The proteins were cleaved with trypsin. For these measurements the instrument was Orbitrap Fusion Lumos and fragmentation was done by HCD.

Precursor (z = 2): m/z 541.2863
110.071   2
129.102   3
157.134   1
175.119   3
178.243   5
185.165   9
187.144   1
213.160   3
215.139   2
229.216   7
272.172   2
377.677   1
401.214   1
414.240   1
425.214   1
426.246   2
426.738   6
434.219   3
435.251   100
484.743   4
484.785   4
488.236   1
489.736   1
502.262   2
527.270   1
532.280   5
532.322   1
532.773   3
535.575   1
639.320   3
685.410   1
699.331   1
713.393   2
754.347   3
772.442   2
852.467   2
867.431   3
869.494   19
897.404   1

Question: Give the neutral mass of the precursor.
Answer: 1080.558 Da, found by subtracting 1.00728 from the m/z and multiplying the difference by 2.

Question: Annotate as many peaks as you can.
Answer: y1 +R 175.119 | y3 +PE 401.214 | y4 +T 502.262 | y5 +H 639.320 | y6 +D 754.347 | y6^2 377.677 | y7 +I 867.431 | y7^2 434.219 | y8^2 +T 484.743 | b2 +LT 215.139 | y7-18^2 425.214 | a2 187.144 | prec-18^2 532.280 | prec-17^2 532.773 | imm H 110.071

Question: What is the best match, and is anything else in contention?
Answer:
1) LTIDHTPER [99%]

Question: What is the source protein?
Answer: Protein phosphatase Mn(2+)-dependent 1K (PPM1K, Q8N3J5), residues 222 to 230.